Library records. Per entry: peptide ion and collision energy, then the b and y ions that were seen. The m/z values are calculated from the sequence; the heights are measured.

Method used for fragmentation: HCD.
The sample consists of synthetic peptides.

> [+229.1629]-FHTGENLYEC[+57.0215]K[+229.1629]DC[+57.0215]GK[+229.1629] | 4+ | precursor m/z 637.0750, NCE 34
* (257.652, 90) = b2++
* (297.168, 10) = y3++
* (308.176, 100) = b3++
* (336.687, 130) = b4++
* (376.276, 70) = y1+
* (377.239, 110) = b1+
* (401.208, 260) = b5++
* (433.297, 140) = y2+
* (452.233, 10) = y7+++
* (458.230, 999) = b6++
* (506.588, 10) = y8+++
* (514.298, 260) = b2+
* (514.772, 310) = b7++
* (533.310, 150) = y5++
* (582.297, 20) = y10+++
* (593.328, 160) = y3+
* (596.303, 20) = b8++
* (613.325, 490) = y6++
* (615.345, 100) = b3+
* (660.825, 20) = b9++
* (672.367, 40) = b4+
* (677.847, 689) = y7++
* (708.355, 100) = y4+
* (759.378, 889) = y8++
* (801.409, 70) = b5+
* (815.920, 110) = y9++
* (872.942, 90) = y10++
* (915.452, 100) = b6+
* (937.463, 30) = y11++
* (965.974, 40) = y12++
* (1028.536, 30) = b7+

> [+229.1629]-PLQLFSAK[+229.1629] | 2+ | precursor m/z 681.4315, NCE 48
* (327.223, 110) = b1+
* (376.276, 470) = y1+
* (440.307, 709) = b2+
* (447.313, 280) = y2+
* (534.345, 340) = y3+
* (568.366, 999) = b3+
* (794.497, 130) = y5+
* (828.518, 100) = b5+
* (915.550, 60) = b6+
* (922.556, 40) = y6+
* (986.587, 10) = b7+
* (1035.640, 30) = y7+

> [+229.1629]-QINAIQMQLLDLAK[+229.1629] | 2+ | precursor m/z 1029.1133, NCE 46
* (358.229, 999) = b1+
* (376.276, 350) = y1+
* (447.313, 190) = y2+
* (471.313, 300) = b2+
* (560.397, 200) = y3+
* (585.356, 699) = b3+
* (656.393, 539) = b4+
* (675.424, 70) = y4+
* (769.477, 200) = b5+
* (788.508, 50) = y5+
* (897.536, 150) = b6+
* (1028.576, 40) = b7+
* (1156.635, 30) = b8+